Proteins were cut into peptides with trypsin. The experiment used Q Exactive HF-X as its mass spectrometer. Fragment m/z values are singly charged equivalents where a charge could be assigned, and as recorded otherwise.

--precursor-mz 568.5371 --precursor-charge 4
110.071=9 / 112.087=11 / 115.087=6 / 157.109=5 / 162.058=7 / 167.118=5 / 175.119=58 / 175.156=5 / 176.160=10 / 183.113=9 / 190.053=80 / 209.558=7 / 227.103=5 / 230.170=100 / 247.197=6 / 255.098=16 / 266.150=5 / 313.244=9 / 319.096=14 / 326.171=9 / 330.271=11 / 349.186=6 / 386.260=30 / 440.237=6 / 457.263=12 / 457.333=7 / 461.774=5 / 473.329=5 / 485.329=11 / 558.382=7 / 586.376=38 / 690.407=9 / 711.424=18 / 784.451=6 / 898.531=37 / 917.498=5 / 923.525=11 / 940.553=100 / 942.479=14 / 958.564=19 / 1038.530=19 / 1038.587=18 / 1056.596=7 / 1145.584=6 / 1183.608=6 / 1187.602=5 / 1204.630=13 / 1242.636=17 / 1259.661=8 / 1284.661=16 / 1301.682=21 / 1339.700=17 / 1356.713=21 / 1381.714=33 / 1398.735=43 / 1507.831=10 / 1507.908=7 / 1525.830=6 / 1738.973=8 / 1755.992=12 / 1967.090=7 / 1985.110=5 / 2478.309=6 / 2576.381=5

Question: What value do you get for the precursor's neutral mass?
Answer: (m/z − 1.00728) × 4 = 2270.119 Da.

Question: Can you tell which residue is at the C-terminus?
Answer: Arginine, R.

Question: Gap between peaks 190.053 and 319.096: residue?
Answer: The interval measures 129.043 and matches glutamate (E), residue mass 129.043.

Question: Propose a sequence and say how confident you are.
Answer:
- (ac)-M(ox)EVK(tmt)PPPGRPQPDS(ph)GRR (very high)

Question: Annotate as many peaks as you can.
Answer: 112.087 [Imm-R-NH3]; 157.109 [y1-H2O]; 162.058 [a1]; 175.119 [y1]; 190.053 [b1]; 230.170 [cleaved tag]; 255.098 [b2-CH4SO]; 319.096 [b2]; 349.186 [PPPG internal]; 457.263 [y4-H3PO4]; 586.376 [EVK(tmt) internal]; 711.424 [b4-CH4SO]; 1204.630 [y11-H3PO4]; 1301.682 [y12-H3PO4]; 1398.735 [y13-H3PO4]; 1755.992 [y14-H3PO4]

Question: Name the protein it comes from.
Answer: Heterogeneous nuclear ribonucleoprotein A3 (HNRNPA3, P51991), residues 1 to 17.